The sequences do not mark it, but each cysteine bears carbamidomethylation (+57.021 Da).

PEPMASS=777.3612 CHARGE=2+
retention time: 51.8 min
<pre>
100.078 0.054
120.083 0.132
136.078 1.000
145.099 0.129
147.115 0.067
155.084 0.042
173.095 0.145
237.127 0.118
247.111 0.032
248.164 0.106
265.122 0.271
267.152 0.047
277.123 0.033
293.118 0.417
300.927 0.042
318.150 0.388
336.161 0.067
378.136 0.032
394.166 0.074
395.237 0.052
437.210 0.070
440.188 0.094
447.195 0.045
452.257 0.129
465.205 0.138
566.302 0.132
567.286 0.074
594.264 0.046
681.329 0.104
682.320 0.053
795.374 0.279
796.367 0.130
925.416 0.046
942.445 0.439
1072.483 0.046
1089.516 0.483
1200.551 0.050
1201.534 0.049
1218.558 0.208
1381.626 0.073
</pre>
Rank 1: ATYEFFNDNGFTK
Reliability: 0.99
Modifications: none
Molecular formula: C72H96N16O23
Calculated mass: 1552.6834 Da
Mass error: +15.7 ppm
Share of listed intensity explained: 93%
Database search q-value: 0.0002
Order not fixed by the main ion series: A1-T2
Ion assignments:
ion	m/z
F immonium	120.08
Y immonium	136.08
a2	145.10
y1	147.12
b2-H2O	155.08
b2	173.10
TY-CO internal	237.13
TY-H2O internal	247.11
y2	248.16
TY internal	265.12
EF internal	277.12
YE internal	293.12
b3-H2O	318.15
b3	336.16
TYE internal	394.17
y3	395.24
a4	437.21
YEF internal	440.19
b4-H2O	447.20
y4	452.26
b4	465.21
y5	566.30
b5-H2O	594.26
y6	681.33
y7	795.37
y8-NH3	925.42
y8	942.45
y9-NH3	1072.48
y9	1089.52
y10-H2O	1200.55
y10-NH3	1201.53
y10	1218.56
y11	1381.63

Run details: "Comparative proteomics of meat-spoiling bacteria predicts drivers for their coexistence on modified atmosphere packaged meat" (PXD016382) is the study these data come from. Recorded for this sample: material: bacterial cells; medium: meat simulation medium; time: exponential growth phase. The proteins underwent trypsin digestion. Instrument = Q Exactive HF-X; fragmentation = HCD.